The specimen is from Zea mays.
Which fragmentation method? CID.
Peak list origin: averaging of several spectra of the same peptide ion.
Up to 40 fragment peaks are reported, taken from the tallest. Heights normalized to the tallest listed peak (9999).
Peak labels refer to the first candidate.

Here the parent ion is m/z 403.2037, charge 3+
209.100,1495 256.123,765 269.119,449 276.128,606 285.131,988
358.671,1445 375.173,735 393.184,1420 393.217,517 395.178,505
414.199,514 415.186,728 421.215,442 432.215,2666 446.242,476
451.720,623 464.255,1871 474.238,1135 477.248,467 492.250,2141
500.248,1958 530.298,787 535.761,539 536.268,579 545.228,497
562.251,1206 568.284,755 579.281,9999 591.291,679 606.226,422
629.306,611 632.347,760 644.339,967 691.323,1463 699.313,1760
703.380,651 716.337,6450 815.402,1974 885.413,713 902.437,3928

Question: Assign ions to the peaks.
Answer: 432.215: y3 +QER, 579.281: y4 +F, 716.337: y5 +H, 358.671: y5++, 815.402: y6 +V, 902.437: y7 +S, 451.720: y7++, 500.248: y8++ +P, 535.761: y9++ +A, 209.100: b2 +HA, 393.184: b4 +PS, 492.250: b5 +V, 629.306: b6 +H, 414.199: y3-H2O, 415.186: y3-NH3, 562.251: y4-NH3, 699.313: y5-NH3, 885.413: y7-NH3, 375.173: b4-H2O, 474.238: b5-H2O, 464.255: a5, 256.123: internal-APS, 276.128: internal-FQ, 285.131: internal-HF, 421.215: internal-PSVH, 568.284: internal-PSVHF, 536.268: y9++ M+1

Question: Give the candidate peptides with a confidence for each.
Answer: HAPSVHFQER (prob. 0.99)

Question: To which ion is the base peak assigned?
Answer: The peak at m/z 579.281 is y4: the last 4 residues (FQER), charge 1+.

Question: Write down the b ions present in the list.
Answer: b2, b4, b5 and b6.

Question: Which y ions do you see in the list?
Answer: y3, y4, y5, y6, y7, y8 and y9.

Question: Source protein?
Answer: Probable histone deacetylase 19 (P56521), residues 384 to 393.